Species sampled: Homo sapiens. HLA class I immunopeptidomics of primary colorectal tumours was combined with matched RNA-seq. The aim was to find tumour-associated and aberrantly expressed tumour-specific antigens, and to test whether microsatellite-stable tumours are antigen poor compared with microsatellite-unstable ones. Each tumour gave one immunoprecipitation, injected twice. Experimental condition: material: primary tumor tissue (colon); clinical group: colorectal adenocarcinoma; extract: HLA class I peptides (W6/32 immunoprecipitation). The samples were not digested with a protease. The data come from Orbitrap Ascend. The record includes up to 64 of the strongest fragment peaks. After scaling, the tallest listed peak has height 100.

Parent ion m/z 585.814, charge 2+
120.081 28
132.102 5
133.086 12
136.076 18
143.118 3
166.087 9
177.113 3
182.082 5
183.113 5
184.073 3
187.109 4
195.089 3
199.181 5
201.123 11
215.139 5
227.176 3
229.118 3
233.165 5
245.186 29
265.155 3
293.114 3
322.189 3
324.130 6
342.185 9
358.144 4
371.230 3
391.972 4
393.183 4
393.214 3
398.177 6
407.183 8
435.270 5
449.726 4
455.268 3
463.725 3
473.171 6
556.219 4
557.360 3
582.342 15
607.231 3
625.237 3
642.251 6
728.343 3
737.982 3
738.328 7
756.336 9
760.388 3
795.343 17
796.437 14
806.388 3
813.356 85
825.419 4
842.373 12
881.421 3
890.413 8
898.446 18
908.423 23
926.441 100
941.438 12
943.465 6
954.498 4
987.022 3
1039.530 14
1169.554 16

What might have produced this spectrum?
GHEMTSIGLLL - almost certain, 99%

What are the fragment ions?
132.102 = y_1, 183.113 = internal SI-H2O, 195.089 = b_2, 201.123 = internal SI, 227.176 = y_2-H2O, 245.186 = y_2, 324.130 = b_3, 371.230 = internal SIGL, 398.177 = b_8-H2O 2+, 407.183 = b_8 2+, 463.725 = b_9 2+, 556.219 = b_5, 625.237 = b_6-H2O, 728.343 = a_7, 738.328 = b_7-H2O, 756.336 = b_7, 795.343 = b_8-H2O, 813.356 = b_8, 898.446 = a_9, 908.423 = b_9-H2O, 926.441 = b_9, 1039.530 = b_10

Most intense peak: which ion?
The ion at m/z 926.441 is b_9, corresponding to the first 9 residues (GHEMTSIGL), charge 1+.

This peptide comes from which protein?
Anaphase-promoting complex subunit 1 (ANAPC1, Q9H1A4), residues 1200 to 1210.